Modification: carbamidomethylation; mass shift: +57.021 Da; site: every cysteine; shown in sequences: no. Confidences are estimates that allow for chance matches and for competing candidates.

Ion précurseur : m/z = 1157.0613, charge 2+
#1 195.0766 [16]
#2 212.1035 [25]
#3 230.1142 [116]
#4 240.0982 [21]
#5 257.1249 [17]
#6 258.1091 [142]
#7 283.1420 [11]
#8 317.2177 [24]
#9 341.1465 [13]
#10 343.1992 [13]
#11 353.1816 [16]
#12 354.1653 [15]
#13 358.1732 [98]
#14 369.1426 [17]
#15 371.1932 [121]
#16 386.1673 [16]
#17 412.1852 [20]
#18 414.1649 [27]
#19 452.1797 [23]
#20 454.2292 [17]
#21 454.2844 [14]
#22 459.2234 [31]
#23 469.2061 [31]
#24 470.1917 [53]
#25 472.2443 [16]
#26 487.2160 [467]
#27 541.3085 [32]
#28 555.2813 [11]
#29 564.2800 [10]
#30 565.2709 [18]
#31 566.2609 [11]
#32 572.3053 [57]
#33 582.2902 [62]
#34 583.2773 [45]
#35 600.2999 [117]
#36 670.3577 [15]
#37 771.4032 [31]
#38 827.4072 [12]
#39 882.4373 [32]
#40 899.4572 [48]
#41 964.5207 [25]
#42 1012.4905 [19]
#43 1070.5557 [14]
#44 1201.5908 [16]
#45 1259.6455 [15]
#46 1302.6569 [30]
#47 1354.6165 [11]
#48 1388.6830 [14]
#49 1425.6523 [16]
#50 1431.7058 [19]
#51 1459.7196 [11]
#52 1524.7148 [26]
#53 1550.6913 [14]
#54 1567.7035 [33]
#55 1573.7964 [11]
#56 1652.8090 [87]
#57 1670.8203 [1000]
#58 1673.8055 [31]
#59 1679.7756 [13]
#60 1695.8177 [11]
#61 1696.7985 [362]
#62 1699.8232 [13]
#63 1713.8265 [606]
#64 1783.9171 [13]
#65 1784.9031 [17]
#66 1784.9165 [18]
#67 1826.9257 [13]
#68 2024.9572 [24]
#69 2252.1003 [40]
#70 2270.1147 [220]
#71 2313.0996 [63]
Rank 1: TQQEIPNAETMK(carb)QTESHAVK
Certainty: 85%
Modifications: carbamylation on K12
Molecular formula: C95H157N29O36S
Calculated monoisotopic mass: 2312.1067 Da
Precursor mass error: +0.6 ppm
Explained intensity: 60%
Cleavages seen: 14 of 19
Precursor neutral mass: 2312.108 Da
Order taken from the database: T1-Q2, P6-A8, A18-K20
Annotation:
212.1035  b2-H2O
230.1142  b2
240.0982  int QE-H2O
257.1249  int QQ
258.1091  int QE
283.1420  int PNA
317.2177  y3
341.1465  b3-NH3
353.1816  int QEI-H2O
358.1732  b3
371.1932  int QEI
386.1673  int QQE
412.1852  int PNAE
454.2292  int EIPN
454.2844  y4
459.2234  a4
469.2061  b4-H2O
470.1917  b4-NH3
487.2160  b4
541.3085  y5
572.3053  a5
582.2902  b5-H2O
583.2773  b5-NH3
600.2999  b5
670.3577  y6
771.4032  y7
882.4373  b8
899.4572  y8
1070.5557  y9
1201.5908  y10
1302.6569  y11
1431.7058  y12
1524.7148  b13-H2O
1695.8177  y15-H2O
1696.7985  y15-NH3
1713.8265  y15
1826.9257  y16

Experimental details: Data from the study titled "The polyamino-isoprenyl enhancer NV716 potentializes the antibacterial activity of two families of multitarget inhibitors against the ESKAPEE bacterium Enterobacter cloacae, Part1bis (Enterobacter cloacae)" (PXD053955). This sample is of Enterobacter cloacae origin. Recorded for this sample: strain: ATCC 23355; material: cell lysate; extract: streptavidin enrichment of click-labelled proteins. The protease here was trypsin. Note that the instrument was Q Exactive Plus. Fragments with a clear isotope pattern were recalculated as singly charged ions.